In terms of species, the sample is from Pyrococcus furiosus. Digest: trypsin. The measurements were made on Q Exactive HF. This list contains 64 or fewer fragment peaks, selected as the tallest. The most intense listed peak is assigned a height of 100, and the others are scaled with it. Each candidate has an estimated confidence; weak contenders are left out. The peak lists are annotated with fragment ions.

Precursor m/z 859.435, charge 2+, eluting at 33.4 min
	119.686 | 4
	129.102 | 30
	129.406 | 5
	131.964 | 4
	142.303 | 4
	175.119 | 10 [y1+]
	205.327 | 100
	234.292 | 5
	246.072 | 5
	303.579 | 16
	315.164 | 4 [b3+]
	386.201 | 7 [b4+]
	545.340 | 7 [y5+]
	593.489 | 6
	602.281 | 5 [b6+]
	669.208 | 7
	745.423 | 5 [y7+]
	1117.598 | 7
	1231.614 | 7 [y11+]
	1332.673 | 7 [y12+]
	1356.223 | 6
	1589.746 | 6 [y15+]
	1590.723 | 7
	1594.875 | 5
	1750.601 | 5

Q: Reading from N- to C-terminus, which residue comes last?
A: Arginine, symbol R.

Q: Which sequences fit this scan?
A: KGEATDEELAELTGVR
ID confidence: 99%

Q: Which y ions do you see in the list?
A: y1, y5, y7, y11, y12 and y15.

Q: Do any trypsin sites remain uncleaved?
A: Yes; the enzyme missed 1, after K1.

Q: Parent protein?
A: Transcription factor E (tfe, Q8U3H5), residues 32 to 47.

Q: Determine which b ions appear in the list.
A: b3, b4 and b6.